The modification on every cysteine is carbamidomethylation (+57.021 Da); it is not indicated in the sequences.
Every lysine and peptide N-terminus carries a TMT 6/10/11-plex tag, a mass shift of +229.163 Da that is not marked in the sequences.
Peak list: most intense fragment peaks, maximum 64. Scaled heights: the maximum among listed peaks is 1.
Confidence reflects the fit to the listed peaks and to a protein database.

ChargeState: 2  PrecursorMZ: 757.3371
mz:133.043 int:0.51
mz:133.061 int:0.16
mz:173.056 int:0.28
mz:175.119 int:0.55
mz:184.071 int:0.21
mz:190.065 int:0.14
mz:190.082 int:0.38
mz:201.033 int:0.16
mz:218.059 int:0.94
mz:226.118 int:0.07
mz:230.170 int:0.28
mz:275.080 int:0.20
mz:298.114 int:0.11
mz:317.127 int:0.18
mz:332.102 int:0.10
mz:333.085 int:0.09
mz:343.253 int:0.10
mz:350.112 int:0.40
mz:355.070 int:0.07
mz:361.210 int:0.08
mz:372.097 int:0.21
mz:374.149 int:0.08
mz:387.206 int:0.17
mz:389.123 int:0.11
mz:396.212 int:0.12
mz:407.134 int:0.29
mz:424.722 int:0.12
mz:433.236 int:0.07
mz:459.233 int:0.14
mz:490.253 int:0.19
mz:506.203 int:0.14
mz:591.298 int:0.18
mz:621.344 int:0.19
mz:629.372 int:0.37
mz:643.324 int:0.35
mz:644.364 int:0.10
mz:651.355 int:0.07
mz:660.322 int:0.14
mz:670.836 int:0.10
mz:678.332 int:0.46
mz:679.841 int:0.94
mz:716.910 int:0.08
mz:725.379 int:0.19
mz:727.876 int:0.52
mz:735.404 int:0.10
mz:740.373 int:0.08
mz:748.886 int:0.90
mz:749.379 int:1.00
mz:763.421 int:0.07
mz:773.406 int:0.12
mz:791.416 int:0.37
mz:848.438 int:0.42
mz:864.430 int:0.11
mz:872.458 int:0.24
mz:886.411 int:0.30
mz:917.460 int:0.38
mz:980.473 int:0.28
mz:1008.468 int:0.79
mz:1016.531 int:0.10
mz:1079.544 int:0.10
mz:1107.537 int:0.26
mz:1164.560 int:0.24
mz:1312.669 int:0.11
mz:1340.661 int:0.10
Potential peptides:
  METSLGCVGCGN: 99%
Molecular formula: C56[13C]4H101N16[15N]O22S3
Calculated mass: 1512.6574 Da
Precursor error: +1.5 ppm
Share of listed intensity explained: 42%
Source protein: Pyrroline-5-carboxylate reductase (proC, A0A6P1ZEE9)
Measured neutral mass: 1512.660 Da
Stretches of unproven order: none
Peak assignments: y1 (133.061), y2 (190.082), y3 (350.112), y4 (407.134), y5 (506.203), b1 (361.210), b2 (490.253), b3 (591.298), b4 (678.332), b5 (791.416), b6 (848.438), b7 (1008.468), b8 (1107.537), b9 (1164.560), y2-17 (173.056), y3-18 (332.102), y3-17 (333.085), y4-18 (389.123), b4-18 (660.322), b5-18 (773.406), a5 (763.421), a7 (980.473), a8 (1079.544), internal GCG (275.080), internal GCV (317.127), internal GCVG (374.149), imm C(cam) (133.043), cleaved tag (230.170)

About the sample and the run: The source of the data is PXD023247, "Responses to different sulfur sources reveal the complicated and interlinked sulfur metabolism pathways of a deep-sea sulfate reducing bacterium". Sample from Oceanidesulfovibrio marinus. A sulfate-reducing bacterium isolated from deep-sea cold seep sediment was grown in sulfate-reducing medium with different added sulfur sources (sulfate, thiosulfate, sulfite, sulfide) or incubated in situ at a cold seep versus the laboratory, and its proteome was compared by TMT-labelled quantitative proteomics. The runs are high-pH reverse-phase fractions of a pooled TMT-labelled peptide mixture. Sample details: run type: fraction series; strain: CS1; material: cells. The proteins had been digested by trypsin. The measurements used Q Exactive Plus as the mass spectrometer and HCD for fragmentation.